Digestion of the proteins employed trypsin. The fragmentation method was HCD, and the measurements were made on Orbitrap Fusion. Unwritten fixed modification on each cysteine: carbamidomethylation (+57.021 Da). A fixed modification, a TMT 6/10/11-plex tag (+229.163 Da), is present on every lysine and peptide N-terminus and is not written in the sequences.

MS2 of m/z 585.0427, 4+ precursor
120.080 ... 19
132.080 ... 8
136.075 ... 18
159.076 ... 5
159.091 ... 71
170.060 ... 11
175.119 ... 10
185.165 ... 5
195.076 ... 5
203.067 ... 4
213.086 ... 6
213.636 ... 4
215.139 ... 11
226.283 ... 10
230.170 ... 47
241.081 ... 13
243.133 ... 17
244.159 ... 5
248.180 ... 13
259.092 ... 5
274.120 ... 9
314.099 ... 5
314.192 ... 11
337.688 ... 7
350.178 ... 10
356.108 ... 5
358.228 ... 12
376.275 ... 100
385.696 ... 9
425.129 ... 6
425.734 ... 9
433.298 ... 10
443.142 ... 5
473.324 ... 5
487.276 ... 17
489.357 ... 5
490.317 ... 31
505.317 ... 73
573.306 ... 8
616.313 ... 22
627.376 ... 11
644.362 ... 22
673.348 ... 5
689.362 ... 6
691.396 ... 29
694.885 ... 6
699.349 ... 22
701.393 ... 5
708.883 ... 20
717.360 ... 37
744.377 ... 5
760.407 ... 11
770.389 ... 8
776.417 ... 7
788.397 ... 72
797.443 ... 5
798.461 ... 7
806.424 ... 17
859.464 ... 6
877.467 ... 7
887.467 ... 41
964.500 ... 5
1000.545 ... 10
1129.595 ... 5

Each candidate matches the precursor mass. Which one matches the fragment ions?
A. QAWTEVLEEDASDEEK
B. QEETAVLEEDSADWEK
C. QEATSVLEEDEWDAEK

Pick B, QEETAVLEEDSADWEK.

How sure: very strong
Ions assigned:
376.28: y1
505.32: y2
691.40: y3
806.42: y4
877.47: y5
964.50: y6
358.23: b1
487.28: b2
616.31: b3
717.36: b4
788.40: b5
887.47: b6
1000.55: b7
1129.60: b8
244.16: y2-H2O(2+)
337.69: y3-NH3(2+)
699.35: b4-H2O
770.39: b5-H2O
689.36: a4
760.41: a5
159.08: SA internal
203.07: DS internal
215.14: LE-CO internal
241.08: EE-H2O internal
243.13: LE internal
259.09: EE internal
159.09: imm. W
230.17: whole tag